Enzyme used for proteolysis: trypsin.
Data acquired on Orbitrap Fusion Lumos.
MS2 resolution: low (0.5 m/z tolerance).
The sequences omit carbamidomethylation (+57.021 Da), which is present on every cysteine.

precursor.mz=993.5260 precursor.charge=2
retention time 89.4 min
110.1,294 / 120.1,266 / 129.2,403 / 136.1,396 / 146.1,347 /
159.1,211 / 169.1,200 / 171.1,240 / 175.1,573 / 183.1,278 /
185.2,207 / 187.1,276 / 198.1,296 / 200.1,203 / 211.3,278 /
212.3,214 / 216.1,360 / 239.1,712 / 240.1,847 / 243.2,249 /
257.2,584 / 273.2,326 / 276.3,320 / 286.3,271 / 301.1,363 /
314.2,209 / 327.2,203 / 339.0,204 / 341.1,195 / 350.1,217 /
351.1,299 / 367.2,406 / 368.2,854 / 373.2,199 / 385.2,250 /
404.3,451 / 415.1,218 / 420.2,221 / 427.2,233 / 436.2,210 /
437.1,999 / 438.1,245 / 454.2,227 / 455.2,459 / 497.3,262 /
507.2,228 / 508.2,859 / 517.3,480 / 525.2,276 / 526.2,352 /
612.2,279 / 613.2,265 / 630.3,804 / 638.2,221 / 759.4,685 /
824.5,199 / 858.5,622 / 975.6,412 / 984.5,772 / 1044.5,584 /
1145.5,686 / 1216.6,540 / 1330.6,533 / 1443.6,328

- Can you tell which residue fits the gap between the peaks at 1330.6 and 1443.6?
  The gap amounts to 113.0; the matching residue is leucine or isoleucine (L/I) at residue mass 113.1.

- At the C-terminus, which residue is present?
  Arginine [R].

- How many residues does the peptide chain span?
  17 residues long.

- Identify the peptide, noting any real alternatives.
  QQQSALNATWVELLQTR, 99%

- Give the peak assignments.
  175.1 -> y1+, 276.3 -> y2+, 404.3 -> y3+, 517.3 -> y4+, 630.3 -> y5+, 759.4 -> y6+, 858.5 -> y7+, 1044.5 -> y8+, 1145.5 -> y9+, 1216.6 -> y10+, 1330.6 -> y11+, 1443.6 -> y12+, 257.2 -> b2+, 385.2 -> b3+, 239.1 -> b2-H2O+, 240.1 -> b2-NH3+, 367.2 -> b3-H2O+, 368.2 -> b3-NH3+, 454.2 -> b4-H2O+, 455.2 -> b4-NH3+, 525.2 -> b5-H2O+, 526.2 -> b5-NH3+, 638.2 -> b6-H2O+, 984.5 -> p-H2O++, 159.1 -> imm. W